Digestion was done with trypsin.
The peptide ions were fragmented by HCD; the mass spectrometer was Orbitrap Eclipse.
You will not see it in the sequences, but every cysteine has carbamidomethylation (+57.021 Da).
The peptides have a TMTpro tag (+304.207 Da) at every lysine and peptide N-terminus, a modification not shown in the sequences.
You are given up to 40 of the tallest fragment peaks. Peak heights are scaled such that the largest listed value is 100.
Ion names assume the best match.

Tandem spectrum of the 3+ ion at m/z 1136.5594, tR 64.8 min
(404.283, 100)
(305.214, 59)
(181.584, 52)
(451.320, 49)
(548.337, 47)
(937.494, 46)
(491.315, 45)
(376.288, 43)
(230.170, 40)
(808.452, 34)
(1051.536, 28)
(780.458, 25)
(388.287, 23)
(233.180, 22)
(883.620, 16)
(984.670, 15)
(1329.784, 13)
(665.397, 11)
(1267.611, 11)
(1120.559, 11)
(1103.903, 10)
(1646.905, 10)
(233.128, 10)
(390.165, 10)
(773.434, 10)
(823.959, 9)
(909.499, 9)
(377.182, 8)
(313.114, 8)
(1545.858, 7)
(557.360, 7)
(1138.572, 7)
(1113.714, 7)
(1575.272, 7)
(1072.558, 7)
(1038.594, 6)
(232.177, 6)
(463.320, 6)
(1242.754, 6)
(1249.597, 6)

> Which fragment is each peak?
451.32 (y1); 883.62 (y2); 984.67 (y3); 1113.71 (y4); 557.36 (y4^2); 1242.75 (y5); 1329.78 (y6); 665.40 (y6^2); 1545.86 (y8); 773.43 (y8^2); 1646.91 (y9); 823.96 (y9^2); 404.28 (b1); 491.32 (b2); 548.34 (b3); 808.45 (b5); 937.49 (b6); 1051.54 (b7); 1138.57 (b8); 1267.61 (b9); 1120.56 (b8-18); 1249.60 (b9-18); 376.29 (a1); 463.32 (a2); 780.46 (a5); 909.50 (a6); 1103.90 (prec-98^3); 390.17 (PYE internal); 305.21 (whole tag)

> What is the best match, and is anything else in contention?
VSGPYENSENS(ph)NVTSESEETKK [0.95]